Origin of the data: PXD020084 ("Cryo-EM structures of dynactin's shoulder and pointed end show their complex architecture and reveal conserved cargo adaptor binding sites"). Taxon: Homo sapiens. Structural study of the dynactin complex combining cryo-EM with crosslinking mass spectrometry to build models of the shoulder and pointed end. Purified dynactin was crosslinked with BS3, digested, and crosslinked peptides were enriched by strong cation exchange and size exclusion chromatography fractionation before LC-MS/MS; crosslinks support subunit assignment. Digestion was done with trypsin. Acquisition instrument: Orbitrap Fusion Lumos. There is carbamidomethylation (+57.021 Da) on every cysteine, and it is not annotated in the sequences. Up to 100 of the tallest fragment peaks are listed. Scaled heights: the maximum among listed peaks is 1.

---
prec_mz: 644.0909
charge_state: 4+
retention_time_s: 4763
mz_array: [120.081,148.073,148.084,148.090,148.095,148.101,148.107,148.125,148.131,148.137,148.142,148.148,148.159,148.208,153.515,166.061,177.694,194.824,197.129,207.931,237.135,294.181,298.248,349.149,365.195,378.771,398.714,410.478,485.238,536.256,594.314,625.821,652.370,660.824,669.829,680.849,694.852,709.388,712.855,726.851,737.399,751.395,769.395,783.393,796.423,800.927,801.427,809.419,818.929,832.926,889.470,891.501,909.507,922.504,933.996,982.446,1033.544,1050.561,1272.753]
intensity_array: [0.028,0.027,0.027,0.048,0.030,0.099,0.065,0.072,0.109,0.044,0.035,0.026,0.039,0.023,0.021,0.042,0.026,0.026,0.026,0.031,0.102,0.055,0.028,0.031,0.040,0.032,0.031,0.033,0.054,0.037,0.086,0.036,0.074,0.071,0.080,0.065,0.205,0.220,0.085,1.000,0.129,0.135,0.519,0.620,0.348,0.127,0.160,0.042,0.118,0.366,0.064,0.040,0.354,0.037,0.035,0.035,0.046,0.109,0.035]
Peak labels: 294.181 = y2 +FK, 652.370 = y6, 709.388 = y7 +G, 796.423 = y8 +S, 398.714 = y8++, 909.507 = y9 +L, 669.829 = b11++, 726.851 = b12++ +N, 783.393 = b13++ +I, 832.926 = b14++ +V, 889.470 = b15++ +L, 891.501 = y9-H2O, 660.824 = b11-H2O++, 349.149 = internal-FSN, 120.081 = Imm-F
Candidate sequences: {"SDM(+15.99)DLRRTLFSNIVLSGGSTLFK": "good, 90%"}
PTMs: oxidation on M3
Calculated monoisotopic mass: 2572.3319 Da
Precursor mass error: +1.0 ppm
Intensity explained: 52%
Bond coverage: 8 of 22
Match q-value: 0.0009
Protein match: Alpha-centractin (ACTR1A, P61163)
Protein positions: 286-308
Protein's organism: Homo sapiens